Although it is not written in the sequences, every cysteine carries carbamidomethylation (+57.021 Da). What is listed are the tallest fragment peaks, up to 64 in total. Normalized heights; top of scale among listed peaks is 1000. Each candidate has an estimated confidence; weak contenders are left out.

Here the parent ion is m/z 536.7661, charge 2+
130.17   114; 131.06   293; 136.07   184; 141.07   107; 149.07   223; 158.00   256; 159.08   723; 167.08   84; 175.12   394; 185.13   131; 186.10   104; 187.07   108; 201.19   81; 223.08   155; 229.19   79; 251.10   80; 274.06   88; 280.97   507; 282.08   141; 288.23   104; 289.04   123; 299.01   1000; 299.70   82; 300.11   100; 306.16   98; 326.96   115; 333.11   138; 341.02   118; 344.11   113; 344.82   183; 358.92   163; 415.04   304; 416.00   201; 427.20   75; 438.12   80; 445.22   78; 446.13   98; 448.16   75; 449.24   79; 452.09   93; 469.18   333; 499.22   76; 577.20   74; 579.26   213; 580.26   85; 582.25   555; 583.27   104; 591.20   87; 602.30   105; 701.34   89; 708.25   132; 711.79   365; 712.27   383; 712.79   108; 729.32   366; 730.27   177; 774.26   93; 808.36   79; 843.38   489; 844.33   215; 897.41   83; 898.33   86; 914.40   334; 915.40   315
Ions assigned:
m/z 175.12: y(1)
m/z 306.16: y(2)
m/z 469.18: y(3)
m/z 582.25: y(4)
m/z 729.32: y(5)
m/z 843.38: y(6)
m/z 914.40: y(7)
m/z 159.08: b(2)
m/z 344.11: b(4)
m/z 898.33: b(8)
m/z 158.00: y(1)-NH3
m/z 712.27: y(5)-NH3
m/z 897.41: y(7)-NH3
m/z 141.07: b(2)-H2O
m/z 131.06: a(2)
m/z 136.07: imm(Y)
m/z 583.27: y(4) 13C
m/z 730.27: y(5) 13C
m/z 844.33: y(6) 13C
Putative peptide: SAANFLYMR
Chance of being right: 99%
Modifications: none | Calculated monoisotopic mass: 1071.5172 Da | Mass error: +0.5 ppm | Share of listed intensity explained: 43% | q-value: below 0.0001 | From protein: Histidinol-phosphate aminotransferase (hisC, Q10VS0) | Location: 308-316 | Protein's organism: Trichodesmium erythraeum | Observed mass: 1071.518 Da | Order not shown by the fragments: S1-A2

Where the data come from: This one is from Trichodesmium erythraeum IMS101. Sample conditions: strain: IMS101. The proteins underwent trypsin digestion. The measurements were made on Orbitrap Fusion. The fragment scans are low resolution (about ±0.5 m/z).